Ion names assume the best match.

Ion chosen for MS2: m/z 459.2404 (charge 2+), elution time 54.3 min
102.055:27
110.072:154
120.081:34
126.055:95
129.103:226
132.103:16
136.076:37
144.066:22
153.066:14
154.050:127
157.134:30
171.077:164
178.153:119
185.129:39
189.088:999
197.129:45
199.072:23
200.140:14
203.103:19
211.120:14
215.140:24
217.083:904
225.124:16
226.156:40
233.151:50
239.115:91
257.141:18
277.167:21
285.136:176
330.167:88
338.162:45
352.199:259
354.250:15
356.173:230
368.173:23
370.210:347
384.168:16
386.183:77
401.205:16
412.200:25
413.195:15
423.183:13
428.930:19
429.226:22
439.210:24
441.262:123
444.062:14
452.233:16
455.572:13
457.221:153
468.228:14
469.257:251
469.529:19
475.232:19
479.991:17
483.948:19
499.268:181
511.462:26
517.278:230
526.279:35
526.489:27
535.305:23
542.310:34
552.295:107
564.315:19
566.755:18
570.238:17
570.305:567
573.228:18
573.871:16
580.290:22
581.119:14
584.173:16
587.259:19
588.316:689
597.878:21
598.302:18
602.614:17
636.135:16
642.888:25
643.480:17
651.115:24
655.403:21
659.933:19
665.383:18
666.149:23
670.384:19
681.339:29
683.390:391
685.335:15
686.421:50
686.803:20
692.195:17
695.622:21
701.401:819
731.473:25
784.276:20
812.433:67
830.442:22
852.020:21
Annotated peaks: [(132.103, "y1+ +I"), (233.151, "y2+ +T"), (370.210, "y3+ +H"), (517.278, "y4+ +F"), (588.316, "y5+ +A"), (701.401, "y6+ +I"), (830.442, "y7+ +E"), (217.083, "b2+ +SE"), (330.167, "b3+ +I"), (401.205, "b4+ +A"), (685.335, "b6+ +FH"), (215.140, "y2-H2O+"), (352.199, "y3-H2O+"), (499.268, "y4-H2O+"), (570.305, "y5-H2O+"), (683.390, "y6-H2O+"), (812.433, "y7-H2O+"), (199.072, "b2-H2O+"), (189.088, "a2+"), (157.134, "internal-IA-CO"), (185.129, "internal-IA"), (211.120, "internal-HT-CO"), (239.115, "internal-HT"), (257.141, "internal-FH-CO"), (285.136, "internal-FH"), (356.173, "internal-AFH"), (368.173, "internal-FHT-H2O"), (386.183, "internal-FHT"), (457.221, "internal-AFHT"), (469.257, "internal-IAFH"), (102.055, "E immonium"), (110.072, "H immonium"), (120.081, "F immonium")]
Plausible peptides:
* SEIAFHTI, probability 85%
* SELAFHTL, probability 10%
Leucine and isoleucine cannot be told apart here.
Elemental formula: C42H64N10O13 | Monoisotopic mass: 916.4654 Da | Cleavages seen: 7 of 7 | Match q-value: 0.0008 | Observed mass: 916.466 Da | Order not fixed by the main ion series: none

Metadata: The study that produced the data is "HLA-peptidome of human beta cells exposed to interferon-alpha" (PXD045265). Sample origin: Homo sapiens. Recorded for this sample: strain: ECN90 beta-cell line; material: pancreatic beta cells; treatment: interferon-alpha; fraction: even HPLC fractions pool. The experiment did not involve protease digestion of the sample. The peptides were measured on Q Exactive HF.